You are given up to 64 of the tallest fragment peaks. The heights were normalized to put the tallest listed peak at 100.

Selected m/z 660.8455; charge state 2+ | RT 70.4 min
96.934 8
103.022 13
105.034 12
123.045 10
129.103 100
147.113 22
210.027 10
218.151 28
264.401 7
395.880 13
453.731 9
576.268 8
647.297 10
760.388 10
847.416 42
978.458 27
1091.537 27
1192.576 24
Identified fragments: 129.103 (y1-H2O), 147.113 (y1), 218.151 (y2), 576.268 (y5), 647.297 (y6), 760.388 (y7), 847.416 (y8), 978.458 (y9), 1091.537 (y10), 1192.576 (y11)
Hits: {"KTLMSLAENDAK": "very high, 99%"}
Modified residues: none | Error: +0.7 ppm | Share of listed intensity explained: 78% | From protein: ATP-dependent DEAD/H RNA helicase, putative (Tc00.1047053506691.14, Q4D976) | Position in protein: 221-232 | Organism: Trypanosoma cruzi

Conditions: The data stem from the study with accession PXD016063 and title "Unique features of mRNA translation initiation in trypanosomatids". The study's record names Leishmania tarentolae and Trypanosoma cruzi strain CL Brener. The study determines the cryo-EM structure of the 43S pre-initiation complex from Trypanosoma cruzi and compares features with mammals. Mass spectrometry identified the protein composition of purified initiation complexes, including a kinetoplastid-specific DDX60-like helicase. Proteins precipitated with ammonium acetate in methanol, trypsin digested, analysed by nanoLC-MS/MS on a Q Exactive Plus with EASY-nLC 1000. Cleaved with trypsin.